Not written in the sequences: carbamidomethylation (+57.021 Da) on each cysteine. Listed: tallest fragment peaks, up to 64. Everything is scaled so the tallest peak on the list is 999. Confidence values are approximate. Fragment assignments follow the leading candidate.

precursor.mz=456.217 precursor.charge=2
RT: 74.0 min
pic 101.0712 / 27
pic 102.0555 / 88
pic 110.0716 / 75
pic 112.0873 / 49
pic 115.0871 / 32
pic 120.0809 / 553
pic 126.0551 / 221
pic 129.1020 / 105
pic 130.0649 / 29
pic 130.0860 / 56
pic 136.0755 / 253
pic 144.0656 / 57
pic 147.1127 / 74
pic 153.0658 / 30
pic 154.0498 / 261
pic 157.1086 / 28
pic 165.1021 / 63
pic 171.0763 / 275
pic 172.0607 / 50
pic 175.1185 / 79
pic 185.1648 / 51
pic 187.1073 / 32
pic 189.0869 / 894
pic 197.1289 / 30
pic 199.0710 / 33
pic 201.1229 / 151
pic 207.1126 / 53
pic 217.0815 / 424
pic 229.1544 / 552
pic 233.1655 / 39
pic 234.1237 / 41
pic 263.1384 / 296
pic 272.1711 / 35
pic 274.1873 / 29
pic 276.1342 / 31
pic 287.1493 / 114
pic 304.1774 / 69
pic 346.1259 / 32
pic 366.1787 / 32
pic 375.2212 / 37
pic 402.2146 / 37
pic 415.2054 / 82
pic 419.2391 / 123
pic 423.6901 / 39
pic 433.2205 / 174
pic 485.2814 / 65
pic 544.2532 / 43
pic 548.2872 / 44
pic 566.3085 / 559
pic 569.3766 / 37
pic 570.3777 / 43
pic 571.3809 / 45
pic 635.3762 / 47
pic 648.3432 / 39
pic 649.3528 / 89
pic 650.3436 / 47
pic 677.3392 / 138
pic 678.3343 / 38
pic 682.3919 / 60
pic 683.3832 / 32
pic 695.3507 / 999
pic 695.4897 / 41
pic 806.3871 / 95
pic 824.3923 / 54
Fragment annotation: 263.1384 = y2 | 419.2391 = y3 | 566.3085 = y4 | 695.3507 = y5 | 824.3923 = y6 | 217.0815 = b2 | 346.1259 = b3 | 402.2146 = y3-NH3 | 677.3392 = y5-H2O | 806.3871 = y6-H2O | 199.0710 = b2-H2O | 189.0869 = a2 | 304.1774 = internal FR | 415.2054 = internal EFR-H2O | 433.2205 = internal EFR | 102.0555 = imm E | 112.0873 = imm R-NH3 | 120.0809 = imm F
Candidate peptides:
1. SEEFRPF, very strong, 99%
Modified residues: none; Elemental formula: C42H58N10O13; Calculated mass: 910.4185 Da; Matched intensity: 56%; Cleavages seen: 5 of 6; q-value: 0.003; Precursor neutral mass: 910.419 Da; Cleavage: one end was not made by the enzyme

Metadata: Protease: trypsin. MS/MS fragmentation: HCD.